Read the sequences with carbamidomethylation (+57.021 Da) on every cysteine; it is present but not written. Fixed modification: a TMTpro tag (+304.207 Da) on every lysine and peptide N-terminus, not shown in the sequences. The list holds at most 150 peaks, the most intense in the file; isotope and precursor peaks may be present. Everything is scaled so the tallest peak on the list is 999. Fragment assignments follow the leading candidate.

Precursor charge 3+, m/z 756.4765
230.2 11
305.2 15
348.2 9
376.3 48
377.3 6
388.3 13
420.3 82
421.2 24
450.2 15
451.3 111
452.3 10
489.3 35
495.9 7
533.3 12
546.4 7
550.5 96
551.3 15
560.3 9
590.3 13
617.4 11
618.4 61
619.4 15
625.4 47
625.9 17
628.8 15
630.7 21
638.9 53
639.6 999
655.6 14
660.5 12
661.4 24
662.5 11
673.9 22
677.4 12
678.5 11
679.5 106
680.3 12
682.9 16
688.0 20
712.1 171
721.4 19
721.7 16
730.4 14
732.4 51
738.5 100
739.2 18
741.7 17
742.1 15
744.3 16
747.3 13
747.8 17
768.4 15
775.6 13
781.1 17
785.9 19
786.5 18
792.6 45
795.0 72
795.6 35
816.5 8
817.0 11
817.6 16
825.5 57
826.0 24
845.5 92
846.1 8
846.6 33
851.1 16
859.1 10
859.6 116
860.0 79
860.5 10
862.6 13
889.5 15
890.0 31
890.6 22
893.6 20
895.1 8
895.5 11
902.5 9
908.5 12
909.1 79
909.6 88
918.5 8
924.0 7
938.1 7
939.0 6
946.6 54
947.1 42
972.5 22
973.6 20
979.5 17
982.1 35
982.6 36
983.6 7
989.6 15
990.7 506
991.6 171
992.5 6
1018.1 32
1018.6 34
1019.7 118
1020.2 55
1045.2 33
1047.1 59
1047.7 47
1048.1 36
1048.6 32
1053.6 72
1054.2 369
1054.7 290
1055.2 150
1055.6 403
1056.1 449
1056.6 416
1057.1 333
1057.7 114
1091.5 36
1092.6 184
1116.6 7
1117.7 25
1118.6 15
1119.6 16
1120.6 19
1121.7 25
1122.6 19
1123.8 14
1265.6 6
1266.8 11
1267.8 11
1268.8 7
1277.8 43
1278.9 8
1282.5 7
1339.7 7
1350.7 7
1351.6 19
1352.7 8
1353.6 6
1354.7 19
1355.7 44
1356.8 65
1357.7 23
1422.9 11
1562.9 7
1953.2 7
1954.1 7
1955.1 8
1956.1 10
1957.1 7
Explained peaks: 376.3 (b1), 377.3 (b1 13C), 451.3 (y1), 452.3 (y1 13C), 489.3 (b2), 550.5 (y2), 551.3 (y2 13C), 618.4 (b3), 619.4 (b3 13C), 639.6 (b6++), 661.4 (y3-H2O), 662.5 (y3-H2O 13C), 679.5 (y3), 680.3 (y3 13C), 688.0 (b7++), 712.1 (y7++), 732.4 (b4), 738.5 (b8++), 792.6 (y4), 795.0 (b9++), 825.5 (y9++), 845.5 (b5), 859.6 (b10++), 890.0 (y10++), 909.1 (b11++), 946.6 (y11++), 990.7 (y6), 991.6 (y6 13C), 1277.8 (b6), 1278.9 (b6 13C)
Likeliest peptide: ALENIKPTLEVK
Confidence: near certain, 99%
Modified residues: only the fixed ones
Precursor error: -0.2 ppm
Intensity explained: 38%
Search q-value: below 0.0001
Protein match: Small ribosomal subunit protein uS7 (rpsG, A0A291QDM7)
Organism: Streptomyces formicae
Residues the ladder does not order: none

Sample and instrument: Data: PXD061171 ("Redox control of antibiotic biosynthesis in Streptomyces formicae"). The sample was sourced from Streptomyces formicae. Sample details: material: whole-cell biomass; medium: SFM agar; time: 5 days growth. Protease: trypsin. These are CID spectra acquired on Orbitrap Eclipse. MS2 resolution: low (0.5 m/z tolerance).